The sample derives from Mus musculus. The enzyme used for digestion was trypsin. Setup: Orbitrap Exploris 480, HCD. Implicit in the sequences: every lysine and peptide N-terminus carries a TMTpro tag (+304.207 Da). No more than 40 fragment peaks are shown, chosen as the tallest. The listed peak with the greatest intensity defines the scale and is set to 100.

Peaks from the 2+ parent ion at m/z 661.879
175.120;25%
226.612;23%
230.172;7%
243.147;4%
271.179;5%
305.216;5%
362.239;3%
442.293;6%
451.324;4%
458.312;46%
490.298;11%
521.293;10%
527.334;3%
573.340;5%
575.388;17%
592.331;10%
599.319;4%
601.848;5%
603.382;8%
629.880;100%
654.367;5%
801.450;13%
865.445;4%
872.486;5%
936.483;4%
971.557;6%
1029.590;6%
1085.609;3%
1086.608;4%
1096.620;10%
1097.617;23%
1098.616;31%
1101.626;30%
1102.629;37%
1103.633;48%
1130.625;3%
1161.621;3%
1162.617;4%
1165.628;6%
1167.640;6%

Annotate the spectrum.
175.120,y1
271.179,y2-NH3
305.216,tag ion
362.239,b1
458.312,y4
490.298,b2
573.340,y5
575.388,a3
603.382,b3
629.880,prec-CH4SO 2+
801.450,b5-CH4SO
865.445,b5
872.486,b6-CH4SO
936.483,b6
971.557,b7-CH4SO
1130.625,b8-H2O

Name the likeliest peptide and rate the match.
GQIM[+15.9949]DAVIR
Reliability: very high

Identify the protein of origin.
Catechol O-methyltransferase (Comt, O88587), residues 90 to 98.

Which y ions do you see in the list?
y1, y4 and y5.